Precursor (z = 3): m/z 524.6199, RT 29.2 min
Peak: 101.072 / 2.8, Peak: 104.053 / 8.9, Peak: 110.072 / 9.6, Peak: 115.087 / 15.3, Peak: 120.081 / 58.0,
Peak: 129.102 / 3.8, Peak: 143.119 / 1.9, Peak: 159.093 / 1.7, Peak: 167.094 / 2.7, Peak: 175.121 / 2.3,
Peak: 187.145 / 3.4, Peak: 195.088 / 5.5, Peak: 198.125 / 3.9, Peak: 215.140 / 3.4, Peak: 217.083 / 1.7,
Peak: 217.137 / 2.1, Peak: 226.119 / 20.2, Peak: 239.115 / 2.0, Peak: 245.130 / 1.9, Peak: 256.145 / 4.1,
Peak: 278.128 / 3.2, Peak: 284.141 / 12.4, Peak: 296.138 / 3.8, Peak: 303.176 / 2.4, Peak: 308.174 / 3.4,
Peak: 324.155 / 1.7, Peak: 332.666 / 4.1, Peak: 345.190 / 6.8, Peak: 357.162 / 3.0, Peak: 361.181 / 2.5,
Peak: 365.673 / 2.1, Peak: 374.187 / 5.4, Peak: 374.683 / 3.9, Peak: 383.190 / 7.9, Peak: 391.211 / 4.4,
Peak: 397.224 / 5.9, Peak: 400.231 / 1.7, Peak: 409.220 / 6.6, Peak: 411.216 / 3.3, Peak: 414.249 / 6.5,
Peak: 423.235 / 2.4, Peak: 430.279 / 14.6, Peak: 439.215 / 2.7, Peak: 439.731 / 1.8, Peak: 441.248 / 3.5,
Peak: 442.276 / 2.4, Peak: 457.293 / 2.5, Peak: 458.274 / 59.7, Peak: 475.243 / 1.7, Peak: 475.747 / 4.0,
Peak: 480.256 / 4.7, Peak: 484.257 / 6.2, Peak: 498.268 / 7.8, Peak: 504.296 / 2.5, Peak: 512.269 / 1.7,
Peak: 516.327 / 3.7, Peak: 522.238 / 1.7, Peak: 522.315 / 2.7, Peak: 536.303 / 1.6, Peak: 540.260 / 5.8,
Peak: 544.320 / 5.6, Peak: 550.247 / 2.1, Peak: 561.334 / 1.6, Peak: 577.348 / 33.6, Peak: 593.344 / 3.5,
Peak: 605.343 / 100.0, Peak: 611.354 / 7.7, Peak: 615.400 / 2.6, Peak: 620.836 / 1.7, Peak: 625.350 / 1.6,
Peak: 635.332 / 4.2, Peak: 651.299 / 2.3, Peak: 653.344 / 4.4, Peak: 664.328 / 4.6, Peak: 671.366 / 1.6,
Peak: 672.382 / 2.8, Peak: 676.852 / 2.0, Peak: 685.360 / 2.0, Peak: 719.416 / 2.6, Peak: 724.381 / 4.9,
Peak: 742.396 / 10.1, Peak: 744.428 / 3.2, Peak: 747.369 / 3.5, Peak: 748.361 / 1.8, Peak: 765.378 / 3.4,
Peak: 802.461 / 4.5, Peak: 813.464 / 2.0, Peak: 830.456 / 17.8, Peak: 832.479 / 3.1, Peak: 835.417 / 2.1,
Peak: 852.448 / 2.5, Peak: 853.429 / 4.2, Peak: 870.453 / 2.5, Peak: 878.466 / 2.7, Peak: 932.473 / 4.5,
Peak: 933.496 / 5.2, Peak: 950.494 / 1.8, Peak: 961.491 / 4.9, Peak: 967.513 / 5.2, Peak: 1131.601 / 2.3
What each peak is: y4 441.248; y5 498.268; y6 611.354; y7 742.396; y8 870.453; y9 967.513; y9++ 484.257; b3 345.190; b4 458.274; b5 605.343; b5++ 303.176; b7 830.456; b8 961.491; b10 1131.601; b12++ 685.360; y4-H2O 423.235; y5-H2O 480.256; y6-H2O 593.344; y7-H2O 724.381; y8-H2O 852.448; y8-NH3 853.429; y9-NH3++ 475.747; b12-NH3++ 676.852; a4 430.279; a5 577.348; a7 802.461; a8 933.496; internal GH-CO 167.094; internal TI-CO 187.145; internal GH 195.088; internal PQ-CO 198.125; internal TI 215.140; internal FP-CO 217.137; internal PQ 226.119; internal HT 239.115; internal FP 245.130; internal GHT-H2O 278.128; internal GHT 296.138; internal IGH 308.174; internal PQM 357.162; internal IGHT 409.220; internal MIGH 439.215; internal PQMIGH 664.328; Q immonium 101.072; M immonium 104.053; H immonium 110.072; F immonium 120.081
Likeliest peptide: RSTIFPQMIGHTLA (confidence 50%); else RSTIFPQMIGHTIA (confidence 50%)
The sequence fits with Ile and with Leu.

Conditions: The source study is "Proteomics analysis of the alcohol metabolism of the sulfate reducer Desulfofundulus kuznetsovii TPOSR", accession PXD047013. Organism: Desulfofundulus sp. TPOSR. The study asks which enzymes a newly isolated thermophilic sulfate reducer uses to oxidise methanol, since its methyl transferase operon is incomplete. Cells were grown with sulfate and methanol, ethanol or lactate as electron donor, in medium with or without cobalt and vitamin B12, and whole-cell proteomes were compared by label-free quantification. Experimental condition: strain: TPOSR (DSM 110707); genome: GCF_011393055.1; material: cells; treatment: lactate (20 mM) as electron donor; time: mid-exponential phase. Digestion: trypsin. These are HCD spectra acquired on Orbitrap Exploris 480.